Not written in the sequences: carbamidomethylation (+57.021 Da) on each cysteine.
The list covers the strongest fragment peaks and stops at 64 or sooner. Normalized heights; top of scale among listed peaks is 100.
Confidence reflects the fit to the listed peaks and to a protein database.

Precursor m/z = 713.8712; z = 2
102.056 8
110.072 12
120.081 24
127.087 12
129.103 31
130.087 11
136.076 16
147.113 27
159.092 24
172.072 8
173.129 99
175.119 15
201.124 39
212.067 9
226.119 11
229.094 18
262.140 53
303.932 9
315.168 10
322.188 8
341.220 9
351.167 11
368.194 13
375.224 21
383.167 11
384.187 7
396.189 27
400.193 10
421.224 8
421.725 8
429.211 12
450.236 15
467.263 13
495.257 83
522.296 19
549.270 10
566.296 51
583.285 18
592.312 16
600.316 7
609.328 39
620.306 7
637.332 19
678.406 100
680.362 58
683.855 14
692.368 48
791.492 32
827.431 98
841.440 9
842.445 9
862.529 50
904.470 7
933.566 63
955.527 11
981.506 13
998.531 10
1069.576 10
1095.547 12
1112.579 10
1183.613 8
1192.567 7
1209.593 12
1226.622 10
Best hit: SLNNK[Carbamyl]FASFIDK
Est. probability: 90%
Modified residues: carbamylation on K5; Calculated monoisotopic mass: 1425.7252 Da; Precursor error: +1.8 ppm; Matched intensity: 45%; Bonds covered: 10 of 11; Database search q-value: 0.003; Source protein: Keratin, type II cytoskeletal 8 (Krt8, P11679); Protein positions: 103-114; Organism: Mus musculus; Precursor neutral mass: 1425.728 Da
Peak assignments:
- 173.129: a2
- 827.431: y7
- 680.362: y6
- 262.140: y2
- 201.124: b2
- 609.328: y5
- 129.103: y1-H2O
- 147.113: y1
- 120.081: immonium F
- 375.224: y3
- 522.296: y4
- 229.094: internal NN
- 583.285: b5-NH3
- 981.506: y8-NH3
- 1209.593: y10-NH3
- 429.211: b4
- 1095.547: y9-NH3
- 130.087: y1-NH3
- 1226.622: y10
- 400.193: internal NNK[Carbamyl]
- 1112.579: y9
- 998.531: y8
- 315.168: b3
- 600.316: b5

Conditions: Material from Mus musculus was analysed. Sample details: genotype: wild type; health: healthy. Protease used: trypsin. How were the spectra acquired? On Q Exactive HF-X, using HCD.